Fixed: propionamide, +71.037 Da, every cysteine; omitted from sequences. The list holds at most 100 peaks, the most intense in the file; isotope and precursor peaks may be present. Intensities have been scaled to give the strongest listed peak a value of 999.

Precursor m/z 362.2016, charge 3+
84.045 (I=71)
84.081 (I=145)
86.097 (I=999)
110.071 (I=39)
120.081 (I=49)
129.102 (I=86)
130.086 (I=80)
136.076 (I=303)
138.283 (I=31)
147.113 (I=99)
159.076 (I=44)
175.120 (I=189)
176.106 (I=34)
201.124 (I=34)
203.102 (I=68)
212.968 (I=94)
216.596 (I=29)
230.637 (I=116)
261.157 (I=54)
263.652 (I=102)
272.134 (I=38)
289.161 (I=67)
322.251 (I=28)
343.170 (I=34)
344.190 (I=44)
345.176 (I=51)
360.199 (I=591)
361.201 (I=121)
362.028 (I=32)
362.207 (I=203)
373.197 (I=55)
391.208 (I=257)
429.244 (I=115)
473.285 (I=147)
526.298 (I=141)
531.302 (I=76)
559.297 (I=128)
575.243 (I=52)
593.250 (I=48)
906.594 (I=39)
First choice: RFSPAPPANK
Probability: 0.99
Formula: C49H77N15O13
Monoisotopic mass: 1083.5825 Da
Precursor error: +0.4 ppm
Explained intensity: 28%
Bonds covered: 5 of 9
Organism: Bos taurus
Order taken from the database: R1-S3, P4-A5, P7-A8
Fragment annotation: 84.081 [Imm-K-NH3], 120.081 [Imm-F], 129.102 [y(1)-H2O], 130.086 [y(1)-NH3], 147.113 [y(1)], 261.157 [y(2)], 263.652 [y(5)++], 373.197 [b(3)-H2O], 391.208 [b(3)], 429.244 [y(4)], 526.298 [y(5)], 531.302 [a(5)], 559.297 [b(5)]

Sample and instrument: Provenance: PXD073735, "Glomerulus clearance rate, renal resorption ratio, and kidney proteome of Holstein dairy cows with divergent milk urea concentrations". The analysed material came from Bos taurus. The sample: strain: German Holstein; material: kidney cortex and medulla; medium: total mixed ration, 15% crude protein. The digestion used trypsin. Measurements were performed with Q Exactive HF as the instrument.